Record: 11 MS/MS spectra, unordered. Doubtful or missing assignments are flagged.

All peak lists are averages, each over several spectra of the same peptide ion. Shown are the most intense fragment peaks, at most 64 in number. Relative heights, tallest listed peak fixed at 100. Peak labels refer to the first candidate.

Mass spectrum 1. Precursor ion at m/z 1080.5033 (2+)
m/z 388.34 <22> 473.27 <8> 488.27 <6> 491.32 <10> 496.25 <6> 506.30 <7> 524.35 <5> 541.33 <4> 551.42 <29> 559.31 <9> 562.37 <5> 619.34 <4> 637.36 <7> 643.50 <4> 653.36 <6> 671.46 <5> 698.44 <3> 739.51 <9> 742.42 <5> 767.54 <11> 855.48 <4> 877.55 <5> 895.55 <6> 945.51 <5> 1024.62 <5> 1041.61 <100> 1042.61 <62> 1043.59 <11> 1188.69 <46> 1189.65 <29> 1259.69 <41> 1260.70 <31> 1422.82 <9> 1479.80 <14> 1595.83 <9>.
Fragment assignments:
y4: 388.34
y5 +Y: 551.42
y9: 1041.61
y10 +F: 1188.69
y11 +A: 1259.69
y12 +Y: 1422.82
y13 +G: 1479.80
y9-NH3: 1024.62
a6: 653.36
y9 13C: 1042.61
y10 13C: 1189.65
y11 13C: 1260.70
Ranked matches:
* VMFSTDGYAFPETYYLGAK - 0.90
Cleavages seen: 7 of 18

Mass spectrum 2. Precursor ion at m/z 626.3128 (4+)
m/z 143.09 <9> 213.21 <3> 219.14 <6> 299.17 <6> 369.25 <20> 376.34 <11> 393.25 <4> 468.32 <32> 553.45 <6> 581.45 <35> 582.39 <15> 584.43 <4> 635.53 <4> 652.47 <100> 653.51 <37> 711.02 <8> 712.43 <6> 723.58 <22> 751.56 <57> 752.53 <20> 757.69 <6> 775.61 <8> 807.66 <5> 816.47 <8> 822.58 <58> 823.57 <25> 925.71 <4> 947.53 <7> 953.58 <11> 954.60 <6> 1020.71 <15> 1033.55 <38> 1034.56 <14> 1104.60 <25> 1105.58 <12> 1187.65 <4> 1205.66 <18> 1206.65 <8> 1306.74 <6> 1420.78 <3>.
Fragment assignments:
y6: 712.43
y9 +SFS: 1033.55
y10 +A: 1104.60
y11 +T: 1205.66
y12 +T: 1306.74
y13 +N: 1420.78
y13^2: 711.02
y14^2 +E: 775.61
b3 +RPD: 369.25
b4 +V: 468.32
b5 +I: 581.45
b6 +A: 652.47
b7 +V: 751.56
b7^2: 376.34
b8 +A: 822.58
b9 +M: 953.58
y11-H2O: 1187.65
a5: 553.45
a7: 723.58
b5 13C: 582.39
b6 13C: 653.51
b7 13C: 752.53
b8 13C: 823.57
b9 13C: 954.60
y9 13C: 1034.56
y10 13C: 1105.58
y11 13C: 1206.65
Ranked matches:
* RPDVIAVAMENTTASFSEHLDAK - 0.99
Cleavages seen: 13 of 22

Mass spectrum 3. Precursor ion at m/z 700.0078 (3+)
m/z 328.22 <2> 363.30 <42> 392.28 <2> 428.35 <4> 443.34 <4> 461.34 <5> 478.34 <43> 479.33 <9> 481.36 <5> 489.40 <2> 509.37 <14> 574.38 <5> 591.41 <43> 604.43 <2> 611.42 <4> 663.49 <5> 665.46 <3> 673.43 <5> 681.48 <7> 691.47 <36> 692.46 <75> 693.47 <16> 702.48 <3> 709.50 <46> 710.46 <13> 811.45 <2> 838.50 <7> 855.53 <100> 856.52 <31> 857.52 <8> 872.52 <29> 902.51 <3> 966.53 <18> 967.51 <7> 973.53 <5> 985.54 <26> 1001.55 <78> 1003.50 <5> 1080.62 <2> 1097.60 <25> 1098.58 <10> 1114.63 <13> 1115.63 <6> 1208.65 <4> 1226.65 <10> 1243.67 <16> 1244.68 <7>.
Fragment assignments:
y3 +STR: 363.30
y4 +D: 478.34
y5 +L: 591.41
y6 +T: 692.46
y7 +Y: 855.53
y9 +IE: 1097.60
y10 +E: 1226.65
b6: 509.37
b8 +TV: 709.50
b9 +Y: 872.52
b10 +E: 1001.55
b11 +I: 1114.63
b12 +E: 1243.67
y4-NH3: 461.34
y5-NH3: 574.38
y7-NH3: 838.50
y8-H2O: 966.53
y9-NH3: 1080.62
y10-H2O: 1208.65
b8-H2O: 691.47
a6: 481.36
a8: 681.48
y4 13C: 479.33
y6 13C: 693.47
b8 13C: 710.46
y7 13C: 856.52
y9 13C: 1098.58
b11 13C: 1115.63
b12 13C: 1244.68
Ranked matches:
* SGHGGLTVYEIEYTLDSTR - 0.99
Cleavages seen: 10 of 18

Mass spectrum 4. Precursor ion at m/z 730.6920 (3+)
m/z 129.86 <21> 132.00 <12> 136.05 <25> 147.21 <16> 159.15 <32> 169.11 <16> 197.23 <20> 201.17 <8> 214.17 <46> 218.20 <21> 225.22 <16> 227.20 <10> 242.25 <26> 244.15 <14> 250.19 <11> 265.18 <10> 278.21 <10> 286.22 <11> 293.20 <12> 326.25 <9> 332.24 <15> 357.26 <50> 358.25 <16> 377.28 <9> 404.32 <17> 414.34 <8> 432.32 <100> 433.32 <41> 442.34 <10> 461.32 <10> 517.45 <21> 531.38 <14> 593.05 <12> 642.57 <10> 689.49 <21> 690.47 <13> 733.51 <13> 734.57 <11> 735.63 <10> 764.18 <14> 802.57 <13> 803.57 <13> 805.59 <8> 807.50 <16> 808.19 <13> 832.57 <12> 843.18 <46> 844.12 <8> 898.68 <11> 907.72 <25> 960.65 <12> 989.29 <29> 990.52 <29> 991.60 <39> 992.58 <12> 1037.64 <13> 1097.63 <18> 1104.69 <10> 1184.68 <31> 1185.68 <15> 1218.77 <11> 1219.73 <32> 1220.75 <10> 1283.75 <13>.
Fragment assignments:
y1 +K: 147.21
y2 +A: 218.20
y3 +W: 404.32
y4 +L: 517.45
y6 +TD: 733.51
y7 +V: 832.57
y8 +Q: 960.65
y9 +H: 1097.63
y10 +S: 1184.68
y10^2: 593.05
y11 +V: 1283.75
y11^2: 642.57
y13^2 +GW: 764.18
y14^2 +S: 807.50
y15^2 +A: 843.18
y16^2 +E: 907.72
y17^2 +Y: 989.29
b2 +VN: 214.17
b3 +Y: 377.28
y2-NH3: 201.17
y16-H2O^2: 898.68
imm. Y: 136.05
imm. W: 159.15
y10 13C: 1185.68
Ranked matches:
* VNYEASGWVSHQVTDLWAK - 0.99
Cleavages seen: 15 of 18

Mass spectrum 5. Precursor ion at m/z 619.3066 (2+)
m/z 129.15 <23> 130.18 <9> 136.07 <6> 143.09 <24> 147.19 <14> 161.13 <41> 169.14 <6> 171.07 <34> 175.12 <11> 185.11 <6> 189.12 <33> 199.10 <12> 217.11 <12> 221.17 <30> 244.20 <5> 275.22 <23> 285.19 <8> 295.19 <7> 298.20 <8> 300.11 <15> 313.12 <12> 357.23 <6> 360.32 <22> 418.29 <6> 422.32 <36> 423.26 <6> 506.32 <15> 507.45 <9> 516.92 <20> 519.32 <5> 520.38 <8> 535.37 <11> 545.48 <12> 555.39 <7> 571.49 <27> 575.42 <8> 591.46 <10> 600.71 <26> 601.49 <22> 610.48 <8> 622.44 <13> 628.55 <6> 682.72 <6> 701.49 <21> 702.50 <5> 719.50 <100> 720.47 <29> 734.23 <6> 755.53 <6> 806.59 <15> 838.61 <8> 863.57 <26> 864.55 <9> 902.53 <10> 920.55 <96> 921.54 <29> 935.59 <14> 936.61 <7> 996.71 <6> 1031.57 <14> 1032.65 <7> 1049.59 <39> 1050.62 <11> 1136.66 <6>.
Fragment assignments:
y1 +K: 147.19
y3 +GA: 275.22
y4 +F: 422.32
y5 +L: 535.37
y6 +S: 622.44
y7 +P: 719.50
y7^2: 360.32
y8 +S: 806.59
y9 +G: 863.57
y10 +G: 920.55
y11 +E: 1049.59
y12 +S: 1136.66
b2 +TS: 189.12
b6: 519.32
y1-H2O: 129.15
y7-H2O: 701.49
y10-H2O: 902.53
y11-H2O: 1031.57
b2-H2O: 171.07
b3-H2O: 300.11
b4-H2O: 357.23
a2: 161.13
prec-H2O^2: 610.48
y4 13C: 423.26
y7 13C: 720.47
y9 13C: 864.55
y10 13C: 921.54
y11 13C: 1050.62
Ranked matches:
* TSEGGSPSLFGAK - 0.99
Cleavages seen: 11 of 12

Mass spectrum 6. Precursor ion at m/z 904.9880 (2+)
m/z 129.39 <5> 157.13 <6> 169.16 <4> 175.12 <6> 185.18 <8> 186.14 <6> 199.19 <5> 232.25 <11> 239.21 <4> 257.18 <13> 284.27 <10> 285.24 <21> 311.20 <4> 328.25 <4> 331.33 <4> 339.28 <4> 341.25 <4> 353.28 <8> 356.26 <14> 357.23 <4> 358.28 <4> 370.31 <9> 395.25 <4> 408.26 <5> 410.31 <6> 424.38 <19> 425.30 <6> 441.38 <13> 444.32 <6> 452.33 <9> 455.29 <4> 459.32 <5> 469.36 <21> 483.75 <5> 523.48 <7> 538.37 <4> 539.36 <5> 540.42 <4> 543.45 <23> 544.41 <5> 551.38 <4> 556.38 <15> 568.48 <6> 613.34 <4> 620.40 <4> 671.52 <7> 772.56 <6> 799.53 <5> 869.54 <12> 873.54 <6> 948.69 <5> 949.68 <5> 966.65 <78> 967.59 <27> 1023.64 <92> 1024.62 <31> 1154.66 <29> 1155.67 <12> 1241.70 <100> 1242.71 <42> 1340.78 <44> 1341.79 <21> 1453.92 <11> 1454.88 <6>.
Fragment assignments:
y1 +R: 175.12
y2 +G: 232.25
y3 +V: 331.33
y4 +L: 444.32
y5 +V: 543.45
y8 +GGD: 772.56
y9 +P: 869.54
y10 +P: 966.65
y10^2: 483.75
y11 +G: 1023.64
y12 +M: 1154.66
y13 +S: 1241.70
y14 +V: 1340.78
y15 +L: 1453.92
b3 +VGQ: 285.24
b4 +A: 356.26
b5 +L: 469.36
b6 +V: 568.48
y10-H2O: 948.69
b4-NH3: 339.28
b5-NH3: 452.33
b6-NH3: 551.38
a3: 257.18
a4: 328.25
a5: 441.38
b4 13C: 357.23
y5 13C: 544.41
y10 13C: 967.59
y11 13C: 1024.62
y12 13C: 1155.67
y13 13C: 1242.71
y14 13C: 1341.79
y15 13C: 1454.88
Ranked matches:
* VGQALVSMGPPGGDVLVGR - 0.99
Cleavages seen: 14 of 18

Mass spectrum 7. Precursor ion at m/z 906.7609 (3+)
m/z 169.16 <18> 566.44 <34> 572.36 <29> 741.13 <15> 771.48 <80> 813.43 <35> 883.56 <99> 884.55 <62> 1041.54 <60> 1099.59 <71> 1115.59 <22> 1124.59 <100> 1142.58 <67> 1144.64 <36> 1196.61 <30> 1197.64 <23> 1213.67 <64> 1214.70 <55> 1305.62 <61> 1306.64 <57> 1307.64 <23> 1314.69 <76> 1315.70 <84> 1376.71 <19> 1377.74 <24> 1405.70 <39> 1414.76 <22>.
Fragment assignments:
y4: 566.44
y7 +LGF: 883.56
y9 +SE: 1099.59
y10 +N: 1213.67
y11 +T: 1314.69
b6: 813.43
b8 +DI: 1041.54
b9 +T: 1142.58
b10 +Y: 1305.62
y10-NH3: 1196.61
b9-H2O: 1124.59
a11: 1376.71
y7 13C: 884.55
y10-NH3 13C: 1197.64
y10 13C: 1214.70
b10 13C: 1306.64
Ranked matches:
* RENYSYDITYVTNSELGFDYLR - 0.90
Cleavages seen: 9 of 21

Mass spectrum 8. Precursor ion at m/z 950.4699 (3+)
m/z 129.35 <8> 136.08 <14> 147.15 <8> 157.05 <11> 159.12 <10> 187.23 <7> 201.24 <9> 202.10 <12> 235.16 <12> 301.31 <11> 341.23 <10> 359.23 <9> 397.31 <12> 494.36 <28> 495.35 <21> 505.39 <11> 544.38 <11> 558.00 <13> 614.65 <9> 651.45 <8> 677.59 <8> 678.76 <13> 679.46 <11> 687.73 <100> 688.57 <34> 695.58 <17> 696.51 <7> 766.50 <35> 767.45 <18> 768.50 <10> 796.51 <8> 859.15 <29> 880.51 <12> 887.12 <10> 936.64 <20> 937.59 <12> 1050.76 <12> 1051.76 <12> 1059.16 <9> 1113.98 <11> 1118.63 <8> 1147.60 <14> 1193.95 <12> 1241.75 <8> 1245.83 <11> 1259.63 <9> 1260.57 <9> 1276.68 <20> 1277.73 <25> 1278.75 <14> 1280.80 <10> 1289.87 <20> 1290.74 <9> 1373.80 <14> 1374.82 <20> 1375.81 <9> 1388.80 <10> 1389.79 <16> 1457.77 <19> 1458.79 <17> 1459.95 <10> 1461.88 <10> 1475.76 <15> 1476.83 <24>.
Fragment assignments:
y1 +K: 147.15
y3 +HL: 397.31
y4 +P: 494.36
y7 +ASN(+0.98): 767.45
y8 +I: 880.51
y9 +G: 937.59
y12 +PEN: 1277.73
y13 +P: 1374.82
y13^2: 687.73
y14 +S: 1461.88
y21^2: 1113.98
y24^2 +STY: 1289.87
b2 +SA: 159.12
b4 +IS: 359.23
b12: 1259.63
b13 +E: 1388.80
b14 +S: 1475.76
y1-H2O: 129.35
y17-H2O^2: 887.12
y24-H2O^2: 1280.80
b4-H2O: 341.23
b12-H2O: 1241.75
b14-H2O: 1457.77
a11: 1118.63
imm. Y: 136.08
y7 13C: 768.50
y12 13C: 1278.75
y13 13C: 1375.81
b14-H2O 13C: 1458.79
Ranked matches:
* SAISTYAIDHSLESPPENGIASN(+0.98)PHLK - 0.70
* SAISTYAIDHSLESPPEN(+0.98)GIASNPHLK - 0.30
These differ only in where the modification sits.

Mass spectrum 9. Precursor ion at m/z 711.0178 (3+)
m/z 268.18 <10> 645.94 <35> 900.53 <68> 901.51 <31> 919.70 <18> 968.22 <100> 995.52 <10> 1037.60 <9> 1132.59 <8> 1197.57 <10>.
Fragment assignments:
y7: 900.53
y8 +H: 1037.60
y9 +C(+57.02): 1197.57
y15^2: 919.70
y16^2 +P: 968.22
y16^3: 645.94
y7 13C: 901.51
Ranked matches:
* VPPAVNQVEC(+57.02)HPVWQQDK - 0.90
Cleavages seen: 5 of 17

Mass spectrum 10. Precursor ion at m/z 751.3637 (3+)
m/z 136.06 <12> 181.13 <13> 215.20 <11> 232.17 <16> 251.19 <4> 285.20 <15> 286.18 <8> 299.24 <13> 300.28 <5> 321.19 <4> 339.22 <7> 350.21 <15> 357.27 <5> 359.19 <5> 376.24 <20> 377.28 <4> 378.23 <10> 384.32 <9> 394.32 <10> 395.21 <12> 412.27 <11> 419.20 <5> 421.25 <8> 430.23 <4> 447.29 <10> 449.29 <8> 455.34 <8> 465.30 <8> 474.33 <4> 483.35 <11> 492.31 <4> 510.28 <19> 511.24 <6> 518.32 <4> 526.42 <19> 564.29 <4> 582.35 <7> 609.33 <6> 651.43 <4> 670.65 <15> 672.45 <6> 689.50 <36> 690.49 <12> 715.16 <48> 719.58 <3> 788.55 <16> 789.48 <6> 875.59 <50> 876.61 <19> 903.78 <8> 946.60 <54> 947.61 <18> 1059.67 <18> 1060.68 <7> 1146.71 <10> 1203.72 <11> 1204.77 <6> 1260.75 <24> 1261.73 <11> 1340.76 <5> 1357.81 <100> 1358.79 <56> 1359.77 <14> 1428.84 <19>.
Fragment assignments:
y4: 526.42
y5 +Y: 689.50
y6 +V: 788.55
y7 +S: 875.59
y8 +A: 946.60
y9 +L: 1059.67
y10 +S: 1146.71
y11 +G: 1203.72
y12 +G: 1260.75
y13 +P: 1357.81
y14 +A: 1428.84
y14^2: 715.16
y15^3 +V: 510.28
y17^2 +YD: 903.78
b3 +SQC(+57.02): 376.24
b4 +A: 447.29
y5-NH3: 672.45
y13-NH3: 1340.76
y13-H2O^2: 670.65
b3-NH3: 359.19
b4-NH3: 430.23
a5: 582.35
imm. Y: 136.06
b3 13C: 377.28
y5 13C: 690.49
y6 13C: 789.48
y7 13C: 876.61
y8 13C: 947.61
y9 13C: 1060.68
y11 13C: 1204.77
y12 13C: 1261.73
y13 13C: 1358.79
Ranked matches:
* SQC(+57.02)AYDVAPGGSLASVYHLTR - 0.99
Cleavages seen: 14 of 20; From protein: NAD(P)H-quinone oxidoreductase subunit J, chloroplastic (ndhJ, P19124)

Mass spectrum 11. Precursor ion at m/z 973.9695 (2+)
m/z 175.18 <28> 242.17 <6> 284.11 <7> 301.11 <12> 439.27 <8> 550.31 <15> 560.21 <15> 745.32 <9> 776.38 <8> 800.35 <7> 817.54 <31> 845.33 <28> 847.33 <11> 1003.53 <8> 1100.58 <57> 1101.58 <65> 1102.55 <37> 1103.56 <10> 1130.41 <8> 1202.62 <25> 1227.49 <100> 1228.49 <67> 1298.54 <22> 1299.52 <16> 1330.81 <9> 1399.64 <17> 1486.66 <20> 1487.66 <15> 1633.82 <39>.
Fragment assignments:
y4: 560.21
y9: 1130.41
y10 +P: 1227.49
y11 +A: 1298.54
y12 +T: 1399.64
y13 +S: 1486.66
y14 +F: 1633.82
b8-NH3: 800.35
y14^2 or b8: 817.54
y10 13C: 1228.49
y11 13C: 1299.52
y13 13C: 1487.66
Ranked matches:
* TIVFSTAPSHNTMYSYK - 0.90
Cleavages seen: 7 of 16

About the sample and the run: Sample origin: Zea mays. Fragment ions were generated by HCD. Fragments were measured at unit resolution, so match them within 0.5 m/z.